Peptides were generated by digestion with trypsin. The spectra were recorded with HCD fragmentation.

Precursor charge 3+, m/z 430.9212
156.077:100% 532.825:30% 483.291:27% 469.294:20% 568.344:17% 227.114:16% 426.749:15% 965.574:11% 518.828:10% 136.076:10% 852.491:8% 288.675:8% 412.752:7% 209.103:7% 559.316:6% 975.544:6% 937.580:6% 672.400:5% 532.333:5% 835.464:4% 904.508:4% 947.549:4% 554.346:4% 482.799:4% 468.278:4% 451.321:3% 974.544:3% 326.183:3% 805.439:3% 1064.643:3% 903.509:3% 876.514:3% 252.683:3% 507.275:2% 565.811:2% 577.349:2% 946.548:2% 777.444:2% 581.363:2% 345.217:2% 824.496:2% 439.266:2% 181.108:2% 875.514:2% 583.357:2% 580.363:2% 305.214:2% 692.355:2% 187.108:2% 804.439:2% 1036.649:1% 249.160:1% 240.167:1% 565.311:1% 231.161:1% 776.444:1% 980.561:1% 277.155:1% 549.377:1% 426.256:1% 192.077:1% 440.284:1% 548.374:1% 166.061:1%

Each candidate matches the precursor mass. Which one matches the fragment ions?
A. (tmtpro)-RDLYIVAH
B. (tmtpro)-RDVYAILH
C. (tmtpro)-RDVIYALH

Answer: A
Matched b and y ion counts: 14 for A, 4 for B and 4 for C.

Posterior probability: 0.99
Fragment matches:
136.076  imm(Y)
156.077  y1
209.103  y2-H2O
227.114  y2
231.161  b1^2+
249.160  int. LY-CO
277.155  int. LY
288.675  b2^2+
305.214  whole tag
326.183  y3
345.217  b3^2+
426.749  b4^2+
439.266  y4
483.291  b5^2+
532.825  b6^2+
559.316  b2-NH3
568.344  b7^2+
672.400  b3-NH3
824.496  a4
835.464  b4-NH3
852.491  b4
937.580  a5
965.574  b5
1036.649  a6
1064.643  b6